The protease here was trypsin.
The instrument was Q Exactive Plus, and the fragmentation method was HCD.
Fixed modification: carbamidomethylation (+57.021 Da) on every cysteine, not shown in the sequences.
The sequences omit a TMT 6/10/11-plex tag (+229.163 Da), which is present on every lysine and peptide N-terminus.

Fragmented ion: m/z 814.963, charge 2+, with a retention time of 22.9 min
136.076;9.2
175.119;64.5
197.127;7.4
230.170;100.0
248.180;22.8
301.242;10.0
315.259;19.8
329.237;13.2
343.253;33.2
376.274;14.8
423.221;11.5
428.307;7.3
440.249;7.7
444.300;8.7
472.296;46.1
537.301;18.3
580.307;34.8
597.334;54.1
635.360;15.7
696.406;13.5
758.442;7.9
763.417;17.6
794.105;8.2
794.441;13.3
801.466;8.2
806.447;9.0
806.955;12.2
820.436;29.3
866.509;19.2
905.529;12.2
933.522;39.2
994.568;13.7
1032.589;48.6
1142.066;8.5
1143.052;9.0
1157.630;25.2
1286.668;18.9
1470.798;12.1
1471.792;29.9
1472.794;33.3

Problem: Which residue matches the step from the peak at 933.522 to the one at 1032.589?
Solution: The two peaks differ by 99.067; this matches valine (V), residue mass 99.068.

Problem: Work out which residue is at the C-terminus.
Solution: Arginine, written R.

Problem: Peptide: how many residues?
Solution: 12 amino acid residues.

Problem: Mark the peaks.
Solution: y1 +R (175.119), y5 (597.334), y6 +V (696.406), y8 +GI (866.509), y9 +Q (994.568), y10 +Y (1157.630), y11 +E (1286.668), b1 +L (343.253), b2 +E (472.296), b3 +Y (635.360), b4 +Q (763.417), b5 +G (820.436), b6 +I (933.522), b7 +V (1032.589), y5-NH3 (580.307), a1 (315.259), a2 (444.300), a6 (905.529), parent-NH3^2 (806.447), internal-VP (197.127), internal-PPVE (423.221), imm(Y) (136.076), intact tag (230.170), parent-NH3^2+i (806.955)

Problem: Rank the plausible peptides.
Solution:
#1 LEYQGIVPPVER (99%)

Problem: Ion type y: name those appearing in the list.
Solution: y1, y5, y6, y8, y9, y10 and y11.

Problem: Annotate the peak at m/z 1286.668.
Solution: m/z 1286.668 represents y11, namely the last 11 residues (EYQGIVPPVER), charge 1+.

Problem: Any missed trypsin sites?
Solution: No missed cleavages.